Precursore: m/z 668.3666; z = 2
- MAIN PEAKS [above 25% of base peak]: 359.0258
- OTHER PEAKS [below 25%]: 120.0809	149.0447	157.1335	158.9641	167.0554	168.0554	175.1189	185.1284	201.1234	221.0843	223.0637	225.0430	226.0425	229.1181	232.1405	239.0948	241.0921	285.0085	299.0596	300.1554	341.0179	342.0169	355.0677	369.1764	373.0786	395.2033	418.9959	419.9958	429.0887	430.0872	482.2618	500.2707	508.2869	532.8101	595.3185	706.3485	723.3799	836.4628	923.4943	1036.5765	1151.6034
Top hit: AIDLSIQSLYGR (confidence 0.99)
Mods: none
Monoisotopic mass: 1334.7194 Da
Explained intensity: 29%
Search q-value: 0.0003
Stretches of unproven order: A1-I2
What each peak is:
ion	m/z
a2	157.1335
y1	175.1189
b2	185.1284
y2	232.1405
b3	300.1554
y3	395.2033
b5-H2O	482.2618
b5	500.2707
y4	508.2869
y5	595.3185
y6-NH3	706.3485
y6	723.3799
y7	836.4628
y8	923.4943
y9	1036.5765
y10	1151.6034

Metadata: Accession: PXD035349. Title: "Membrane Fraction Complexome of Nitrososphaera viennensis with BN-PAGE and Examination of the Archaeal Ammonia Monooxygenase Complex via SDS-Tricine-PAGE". The sample was sourced from Nitrososphaera viennensis EN76. Sample details: strain: EN76; material: membrane fraction; medium: freshwater medium with ammonium chloride and pyruvate; setting: continuous bioreactor culture; extract: n-dodecyl-beta-D-maltoside solubilised membrane proteins, gel bands. Peptides were produced with trypsin as the protease. Measurements were performed with Q Exactive HF as the instrument. Where isotope peaks gave a fragment's charge, it was converted to its singly charged m/z.